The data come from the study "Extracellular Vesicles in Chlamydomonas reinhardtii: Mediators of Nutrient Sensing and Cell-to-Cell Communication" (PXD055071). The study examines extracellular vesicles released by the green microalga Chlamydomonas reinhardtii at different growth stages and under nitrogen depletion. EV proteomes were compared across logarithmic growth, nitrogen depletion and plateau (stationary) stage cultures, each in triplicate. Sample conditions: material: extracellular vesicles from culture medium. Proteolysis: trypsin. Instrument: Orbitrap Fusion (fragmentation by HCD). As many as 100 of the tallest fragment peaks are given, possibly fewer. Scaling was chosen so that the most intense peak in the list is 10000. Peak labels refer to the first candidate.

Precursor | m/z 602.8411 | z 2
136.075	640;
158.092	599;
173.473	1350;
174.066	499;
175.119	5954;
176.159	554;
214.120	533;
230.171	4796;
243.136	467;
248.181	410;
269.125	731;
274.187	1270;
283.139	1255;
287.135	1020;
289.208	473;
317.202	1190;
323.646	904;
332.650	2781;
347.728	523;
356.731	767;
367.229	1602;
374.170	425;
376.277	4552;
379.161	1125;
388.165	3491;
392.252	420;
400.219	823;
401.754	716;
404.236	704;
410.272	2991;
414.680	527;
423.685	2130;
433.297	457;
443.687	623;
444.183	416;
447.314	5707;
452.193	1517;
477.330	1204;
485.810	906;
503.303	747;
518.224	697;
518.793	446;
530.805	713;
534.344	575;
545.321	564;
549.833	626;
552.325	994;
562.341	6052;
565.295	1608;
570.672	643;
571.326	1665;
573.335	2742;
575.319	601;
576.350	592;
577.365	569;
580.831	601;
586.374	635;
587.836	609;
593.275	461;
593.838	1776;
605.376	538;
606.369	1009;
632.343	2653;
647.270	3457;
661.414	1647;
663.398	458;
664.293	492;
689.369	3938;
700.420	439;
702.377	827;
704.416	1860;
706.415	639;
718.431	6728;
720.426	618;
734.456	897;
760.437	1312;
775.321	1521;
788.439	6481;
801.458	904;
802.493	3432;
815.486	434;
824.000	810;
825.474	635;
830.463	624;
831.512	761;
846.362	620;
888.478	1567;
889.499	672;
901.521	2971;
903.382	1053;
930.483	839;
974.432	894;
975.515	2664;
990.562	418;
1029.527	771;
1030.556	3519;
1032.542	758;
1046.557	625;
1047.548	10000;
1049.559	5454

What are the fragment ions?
{"y1+": 175.12, "y5+": 573.34, "y6+": 702.38, "y8+": 888.48, "b1+": 317.20, "b2+": 404.24, "b3+": 503.30, "b4+": 632.34, "b5+": 689.37, "b6+": 788.44, "b7+": 901.52, "b8+": 1030.56, "y1-NH3+": 158.09, "y2-NH3+": 287.14, "y3-NH3+": 400.22, "a1+": 289.21, "a6+": 760.44, "prec-H2O++": 593.84, "cleaved tag": 230.17}

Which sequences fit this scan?
#1 [TMT6plex]-SSVEGVIER | very high

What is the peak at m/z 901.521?
The peak at m/z 901.521 belongs to b7+, i.e. the first 7 residues (SSVEGVI), charge 1+.

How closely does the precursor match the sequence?
m/z (calc) = 602.8404; error = +1.2 ppm.

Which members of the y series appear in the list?
y1, y5, y6 and y8.

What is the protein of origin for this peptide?
Proline dehydrogenase (CHLRE_01g036850v5, A0A2K3E796), residues 495 to 503.